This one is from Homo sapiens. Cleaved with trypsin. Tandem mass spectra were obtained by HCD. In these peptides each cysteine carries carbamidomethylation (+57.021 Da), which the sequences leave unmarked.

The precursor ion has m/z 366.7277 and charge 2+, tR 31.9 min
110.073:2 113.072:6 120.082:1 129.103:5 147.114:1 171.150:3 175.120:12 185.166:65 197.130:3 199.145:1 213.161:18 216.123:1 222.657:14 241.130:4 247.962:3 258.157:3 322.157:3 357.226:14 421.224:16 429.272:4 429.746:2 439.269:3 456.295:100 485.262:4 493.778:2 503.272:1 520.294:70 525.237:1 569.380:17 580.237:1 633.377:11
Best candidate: VIVVM(+15.99)R - very high
Monoisotopic mass: 731.4364 Da | Precursor mass error: +6.1 ppm | Order not shown by the fragments: none
Ions assigned: 171.15 (int. VV-CO); 175.12 (y(1)); 185.17 (a(2)); 199.15 (int. VV); 213.16 (b(2)); 258.16 (y(2)-CH4SO); 322.16 (y(2)); 357.23 (y(3)-CH4SO); 421.22 (y(3)); 456.30 (y(4)-CH4SO); 503.27 (y(4)-NH3); 520.29 (y(4)); 569.38 (y(5)-CH4SO); 633.38 (y(5))